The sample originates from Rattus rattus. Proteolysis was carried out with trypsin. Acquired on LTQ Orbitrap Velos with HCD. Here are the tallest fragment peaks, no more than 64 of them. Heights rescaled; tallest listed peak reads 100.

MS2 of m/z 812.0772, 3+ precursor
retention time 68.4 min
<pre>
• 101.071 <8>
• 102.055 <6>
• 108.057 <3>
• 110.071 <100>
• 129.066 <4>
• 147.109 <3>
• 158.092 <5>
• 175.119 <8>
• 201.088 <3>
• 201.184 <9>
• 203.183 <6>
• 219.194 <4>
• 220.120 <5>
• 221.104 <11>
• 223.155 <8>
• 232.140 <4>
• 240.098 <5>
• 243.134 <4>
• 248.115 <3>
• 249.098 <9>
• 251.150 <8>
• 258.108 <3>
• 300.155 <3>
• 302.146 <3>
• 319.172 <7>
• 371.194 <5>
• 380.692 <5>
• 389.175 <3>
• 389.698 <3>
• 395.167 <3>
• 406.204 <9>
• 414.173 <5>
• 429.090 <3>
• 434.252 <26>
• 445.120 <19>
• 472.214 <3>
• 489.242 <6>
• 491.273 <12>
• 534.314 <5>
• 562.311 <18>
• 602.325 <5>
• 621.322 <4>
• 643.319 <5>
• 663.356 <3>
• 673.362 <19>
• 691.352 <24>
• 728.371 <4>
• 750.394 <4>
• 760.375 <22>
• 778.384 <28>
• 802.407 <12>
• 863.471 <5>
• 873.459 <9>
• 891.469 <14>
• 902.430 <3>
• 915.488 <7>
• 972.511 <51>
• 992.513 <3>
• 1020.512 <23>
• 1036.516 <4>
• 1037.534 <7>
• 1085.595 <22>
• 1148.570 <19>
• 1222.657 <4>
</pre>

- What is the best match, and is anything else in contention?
  (itraq8)-EGAESLEQHLGLEALM(ox)SSGR (prob. 99%)

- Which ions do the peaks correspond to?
  175.119: y1, 232.140: y2, 319.172: y3, 406.204: y4, 1036.516: y10, 434.252: b1, 491.273: b2, 562.311: b3, 691.352: b4, 778.384: b5, 891.469: b6, 1020.512: b7, 1148.570: b8, 643.319: b9²⁺, 728.371: b11²⁺, 158.092: y1-NH3, 108.057: y2-NH3²⁺, 302.146: y3-NH3, 389.175: y4-NH3, 489.242: y5-CH4SO, 602.325: y6-CH4SO, 673.362: y7-CH4SO, 802.407: y8-CH4SO, 915.488: y9-CH4SO, 972.511: y10-CH4SO, 1085.595: y11-CH4SO, 1222.657: y12-CH4SO, 760.375: b5-H2O, 873.459: b6-H2O, 534.314: a3, 663.356: a4, 750.394: a5, 863.471: a6, 992.513: a7, 129.066: GA internal, 201.088: AE internal, 223.155: HL-CO internal, 240.098: EQ-H2O internal, 243.134: LE internal, 251.150: HL internal, 258.108: EQ internal, 300.155: GLE internal, 371.194: LEQ internal, 395.167: EQH internal, 101.071: imm Q, 102.055: imm E, 110.071: imm H

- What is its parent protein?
  RCG31441 (Sesn2, A0A8I5Y865, Rattus norvegicus), residues 56 to 75.

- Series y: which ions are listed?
  y1, y2, y3, y4 and y10.

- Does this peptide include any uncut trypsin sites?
  None.

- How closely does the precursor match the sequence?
  Error -0.6 ppm vs. calculated m/z 812.0777.